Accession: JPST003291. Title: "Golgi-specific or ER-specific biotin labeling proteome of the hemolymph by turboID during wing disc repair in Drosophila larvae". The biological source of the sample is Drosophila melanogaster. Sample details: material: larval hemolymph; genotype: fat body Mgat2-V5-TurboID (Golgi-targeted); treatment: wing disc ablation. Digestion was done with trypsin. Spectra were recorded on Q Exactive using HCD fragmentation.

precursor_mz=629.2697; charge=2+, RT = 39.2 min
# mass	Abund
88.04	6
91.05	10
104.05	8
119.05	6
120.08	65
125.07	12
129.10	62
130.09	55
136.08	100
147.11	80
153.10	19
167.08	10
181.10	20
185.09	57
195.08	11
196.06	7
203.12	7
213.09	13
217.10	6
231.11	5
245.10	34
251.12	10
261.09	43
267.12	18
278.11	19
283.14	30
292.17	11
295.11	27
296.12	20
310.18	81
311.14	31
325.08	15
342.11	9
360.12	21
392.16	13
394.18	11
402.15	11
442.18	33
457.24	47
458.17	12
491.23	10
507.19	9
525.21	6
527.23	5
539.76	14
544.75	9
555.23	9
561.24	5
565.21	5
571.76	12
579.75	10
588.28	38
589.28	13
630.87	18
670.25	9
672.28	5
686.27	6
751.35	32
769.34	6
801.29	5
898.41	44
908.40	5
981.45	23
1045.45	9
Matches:
  DPM(ox)FYMFYK, probability 0.99
Molecular formula: C61H80N10O15S2; Calculated mass: 1256.5246 Da; Cleavages seen: 8 of 8; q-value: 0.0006; Protein: Larval serum protein 1 alpha chain (Lsp1alpha, P11995); Position in protein: 509-517; Species: Drosophila melanogaster; Precursor neutral mass: 1256.525 Da; Order not fixed by the main ion series: none
Fragment assignments: 88.04 a1; 104.05 immonium M; 120.08 immonium F; 129.10 y1-H2O; 130.09 y1-NH3; 136.08 immonium Y; 147.11 y1; 185.09 a2; 195.08 b2-H2O; 213.09 b2; 217.10 internal-PM(ox)-CO; 245.10 internal-PM(ox); 267.12 internal-M(ox)F-CO; 283.14 internal-FY-CO; 292.17 y2-H2O; 295.11 internal-M(ox)F; 296.12 b3-CH4SO; 310.18 y2; 311.14 internal-FY; 342.11 b3-H2O; 360.12 b3; 392.16 internal-PM(ox)F; 442.18 internal-FYM; 457.24 y3; 458.17 internal-M(ox)FY; 507.19 b4; 539.76 y8-CH4SO^2; 555.23 internal-PM(ox)FY; 571.76 y8^2; 588.28 y4; 670.25 b5; 686.27 internal-PM(ox)FYM; 751.35 y5; 801.29 b6; 898.41 y6; 981.45 y7-CH4SO; 1045.45 y7